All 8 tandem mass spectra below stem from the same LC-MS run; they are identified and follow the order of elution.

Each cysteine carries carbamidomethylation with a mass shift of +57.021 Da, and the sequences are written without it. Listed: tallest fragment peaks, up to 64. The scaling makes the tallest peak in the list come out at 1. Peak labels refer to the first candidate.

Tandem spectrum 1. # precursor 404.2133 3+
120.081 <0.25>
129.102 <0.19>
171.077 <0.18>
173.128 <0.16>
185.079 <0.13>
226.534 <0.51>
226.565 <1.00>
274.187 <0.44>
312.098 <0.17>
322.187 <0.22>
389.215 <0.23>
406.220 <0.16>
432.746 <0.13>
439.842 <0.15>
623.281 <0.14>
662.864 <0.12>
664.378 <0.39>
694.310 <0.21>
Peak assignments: y2 +VR (274.19); y3 +D (389.22); y5 +FK (664.38); y7++ +TV (432.75); b6 (694.31); imm. F (120.08)
Peptide call: QSMTVFKDVR
Probability: 99%
Lower-ranked matches: none in contention
Mods: none; Chemical formula: C52H87N15O16S; Calculated mass: 1209.6176 Da; Explained intensity: 34%; Bonds covered: 5 of 9

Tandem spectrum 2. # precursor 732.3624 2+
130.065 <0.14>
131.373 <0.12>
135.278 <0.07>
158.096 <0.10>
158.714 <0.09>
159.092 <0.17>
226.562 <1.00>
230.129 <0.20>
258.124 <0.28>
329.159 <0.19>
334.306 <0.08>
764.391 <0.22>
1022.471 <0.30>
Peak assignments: y6 (764.39); y9 +SGN (1022.47); b2 +WA (258.12); b3 +A (329.16); a2 (230.13); imm. W (159.09)
Peptide call: WAALSGNPEDIYK
Probability: 90%
Lower-ranked matches: none in contention
Mods: none; Chemical formula: C67H98N16O21; Calculated mass: 1462.7092 Da; Explained intensity: 46%; Bonds covered: 4 of 12

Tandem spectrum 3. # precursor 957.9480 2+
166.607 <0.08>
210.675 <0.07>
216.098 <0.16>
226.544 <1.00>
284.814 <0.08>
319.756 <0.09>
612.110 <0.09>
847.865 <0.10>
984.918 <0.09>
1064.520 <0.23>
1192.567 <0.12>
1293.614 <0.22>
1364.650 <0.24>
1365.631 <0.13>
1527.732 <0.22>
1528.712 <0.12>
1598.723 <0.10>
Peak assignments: y9 (1192.57); y10 +T (1293.61); y11 +A (1364.65); b2 +NT (216.10)
Peptide call: NTTAYATQYDLYAYTR
Probability: 90%
Lower-ranked matches: none in contention
Mods: none; Chemical formula: C86H123N21O29; Calculated mass: 1913.8796 Da; Explained intensity: 24%; Bonds covered: 4 of 15

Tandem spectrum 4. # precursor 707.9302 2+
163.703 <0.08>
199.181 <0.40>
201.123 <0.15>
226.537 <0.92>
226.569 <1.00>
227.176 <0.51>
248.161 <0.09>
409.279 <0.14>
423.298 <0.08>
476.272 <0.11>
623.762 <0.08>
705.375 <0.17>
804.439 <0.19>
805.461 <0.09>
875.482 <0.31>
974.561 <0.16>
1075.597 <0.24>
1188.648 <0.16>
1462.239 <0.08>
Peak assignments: y2 +TK (248.16); y4 +EV (476.27); y7 +TGA (705.38); y8 +V (804.44); y9 +A (875.48); y10 +V (974.56); y11 +T (1075.60); b2 +LI (227.18); b4-H2O (423.30); a2 (199.18); int. TV (201.12)
Peptide call: LIITVAVTGAEVTK
Probability: 99%
Lower-ranked matches: none in contention
Mods: none; Chemical formula: C64H115N15O20; Calculated mass: 1413.8443 Da; Explained intensity: 48%; Bonds covered: 8 of 13

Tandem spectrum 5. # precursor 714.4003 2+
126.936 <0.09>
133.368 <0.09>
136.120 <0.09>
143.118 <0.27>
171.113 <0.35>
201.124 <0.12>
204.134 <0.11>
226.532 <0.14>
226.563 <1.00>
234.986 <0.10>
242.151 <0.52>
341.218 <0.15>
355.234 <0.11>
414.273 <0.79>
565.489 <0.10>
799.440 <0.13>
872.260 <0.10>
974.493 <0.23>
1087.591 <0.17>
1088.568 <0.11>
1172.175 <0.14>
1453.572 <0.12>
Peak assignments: y2 +GK (204.13); y4 +PL (414.27); y9 (974.49); y10 +L (1087.59); b2 +AV (171.11); b3 +A (242.15); b4 +V (341.22); a2 (143.12)
Peptide call: AVAVLTNMDVPLGK
Probability: 90%
Lower-ranked matches: none in contention
Mods: none; Chemical formula: C63H110N16O19S; Calculated mass: 1426.7854 Da; Explained intensity: 51%; Bonds covered: 6 of 13

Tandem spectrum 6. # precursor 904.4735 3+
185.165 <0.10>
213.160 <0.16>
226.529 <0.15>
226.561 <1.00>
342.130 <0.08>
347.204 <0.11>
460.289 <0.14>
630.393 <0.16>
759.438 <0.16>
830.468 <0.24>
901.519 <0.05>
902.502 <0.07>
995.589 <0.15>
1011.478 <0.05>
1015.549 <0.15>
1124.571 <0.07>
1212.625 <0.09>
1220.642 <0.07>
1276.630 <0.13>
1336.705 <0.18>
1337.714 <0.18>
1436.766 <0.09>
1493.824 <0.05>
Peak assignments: y3 +TAR (347.20); y4 +L (460.29); y6 +GI (630.39); y7 +E (759.44); y8 +A (830.47); y9 +A (901.52); y10 +N (1015.55); y13 +GGM[Oxidation] (1276.63); b2 +VL (213.16); b9 (995.59); b12 +PED (1336.71); a2 (185.17); int. PED (342.13); b12 iso1 (1337.71)
Peptide call: VLLVRPETSPEDVGGM[Oxidation]NAAEGILTAR
Probability: 90%
Lower-ranked matches: none in contention
Mods: oxidation on M16; Chemical formula: C115H195N33O40S; Calculated mass: 2710.3960 Da; Explained intensity: 55%; Bonds covered: 11 of 25

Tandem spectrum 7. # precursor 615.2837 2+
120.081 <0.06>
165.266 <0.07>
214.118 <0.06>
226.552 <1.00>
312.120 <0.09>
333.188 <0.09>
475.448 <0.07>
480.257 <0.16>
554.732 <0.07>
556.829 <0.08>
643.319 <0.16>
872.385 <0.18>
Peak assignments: y3 +TGR (333.19); y4 +F (480.26); y5 +Y (643.32); y7 +ND (872.39); imm. F (120.08)
Peptide call: [Gln->pyro-Glu]-QFVNDYFTGR
Probability: 90%
Lower-ranked matches: none in contention
Mods: cyclisation to pyroglutamate on the N-terminus; Chemical formula: C57H76N14O17; Calculated mass: 1228.5513 Da; Explained intensity: 31%; Bonds covered: 4 of 9

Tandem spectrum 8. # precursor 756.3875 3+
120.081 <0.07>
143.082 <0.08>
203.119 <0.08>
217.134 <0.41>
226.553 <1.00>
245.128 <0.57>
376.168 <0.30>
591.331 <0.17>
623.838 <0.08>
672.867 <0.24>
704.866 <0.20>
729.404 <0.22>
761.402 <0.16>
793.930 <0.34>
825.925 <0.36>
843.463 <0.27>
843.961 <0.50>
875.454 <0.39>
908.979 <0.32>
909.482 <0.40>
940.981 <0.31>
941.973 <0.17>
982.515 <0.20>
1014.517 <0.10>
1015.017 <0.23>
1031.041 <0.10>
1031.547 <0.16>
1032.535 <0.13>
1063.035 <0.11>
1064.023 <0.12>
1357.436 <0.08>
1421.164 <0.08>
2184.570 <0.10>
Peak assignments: y12++ (704.87); y13++ +L (761.40); y14++ +E (825.93); y15++ +V (875.45); y16++ +M (940.98); y17++ +F (1014.52); y18++ +P (1063.04); b2 +AA (143.08); y13-CH4SO++ (729.40); y14-CH4SO++ (793.93); y15-CH4SO++ (843.46); y16-CH4SO++ (908.98); y17-CH4SO++ (982.52); y18-CH4SO++ (1031.04); int. PFM (376.17); imm. F (120.08); y15-CH4SO++ iso1 (843.96); y16-CH4SO++ iso1 (909.48); y17++ iso1 (1015.02); y18-CH4SO++ iso1 (1031.55)
Peptide call: AAPFMVELYGM[Oxidation]FINAAPRPR
Probability: 90%
Lower-ranked matches: none in contention
Mods: oxidation on M11; Chemical formula: C104H159N27O26S2; Calculated mass: 2266.1391 Da; Explained intensity: 60%; Bonds covered: 7 of 19

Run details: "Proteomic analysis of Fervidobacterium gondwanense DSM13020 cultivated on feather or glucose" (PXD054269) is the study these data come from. The sample analysed here came from Fervidobacterium gondwanense DSM 13020. The study asks which enzymes thermophilic Fervidobacterium strains use to degrade feather keratin, comparing cells grown on chicken feather or glucose as sole carbon source. This dataset covers the non-keratinolytic strain F. gondwanense DSM 13020, used as a negative control, with both cellular proteome and exoproteome analysed by label-free shotgun proteomics. Proteins extracted by bead-beating, short SDS-PAGE migration, single band excised, cysteine alkylation, trypsin digestion; peptides analysed on Orbitrap Exploris 480 in data-dependent mode; spectral counting quantification. The sample was digested using trypsin. Instrument of acquisition: Orbitrap Exploris 480.